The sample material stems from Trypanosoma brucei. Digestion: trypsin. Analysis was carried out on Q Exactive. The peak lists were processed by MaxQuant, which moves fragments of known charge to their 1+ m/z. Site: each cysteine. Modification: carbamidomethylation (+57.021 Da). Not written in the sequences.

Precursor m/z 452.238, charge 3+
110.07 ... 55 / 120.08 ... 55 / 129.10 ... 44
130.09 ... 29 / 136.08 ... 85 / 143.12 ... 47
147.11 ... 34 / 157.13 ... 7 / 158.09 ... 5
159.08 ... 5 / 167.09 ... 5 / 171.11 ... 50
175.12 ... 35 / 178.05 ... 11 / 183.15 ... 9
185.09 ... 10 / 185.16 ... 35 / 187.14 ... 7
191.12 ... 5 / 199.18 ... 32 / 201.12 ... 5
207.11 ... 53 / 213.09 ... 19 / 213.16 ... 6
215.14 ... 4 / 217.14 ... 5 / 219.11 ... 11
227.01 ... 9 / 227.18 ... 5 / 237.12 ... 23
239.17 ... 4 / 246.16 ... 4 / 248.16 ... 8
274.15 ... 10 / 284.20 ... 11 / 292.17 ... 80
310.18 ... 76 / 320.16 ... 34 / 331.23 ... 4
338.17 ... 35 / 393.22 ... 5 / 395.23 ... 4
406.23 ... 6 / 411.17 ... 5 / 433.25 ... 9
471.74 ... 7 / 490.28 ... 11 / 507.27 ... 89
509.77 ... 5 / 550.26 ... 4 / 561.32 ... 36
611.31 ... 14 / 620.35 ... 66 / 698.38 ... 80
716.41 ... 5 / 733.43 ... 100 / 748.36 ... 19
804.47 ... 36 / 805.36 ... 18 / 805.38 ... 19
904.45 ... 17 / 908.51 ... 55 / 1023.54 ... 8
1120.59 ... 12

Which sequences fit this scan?
1. AYPDPLHAAMLR 99%

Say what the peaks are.
175.12 y1 | 490.28 y4 | 561.32 y5 | 698.38 y6 | 406.23 y7++ | 908.51 y8 | 1023.54 y9 | 1120.59 y10 | 158.09 y1-NH3 | 207.11 a2 | 393.22 internal-LHAA | 110.07 Imm-H | 136.08 Imm-Y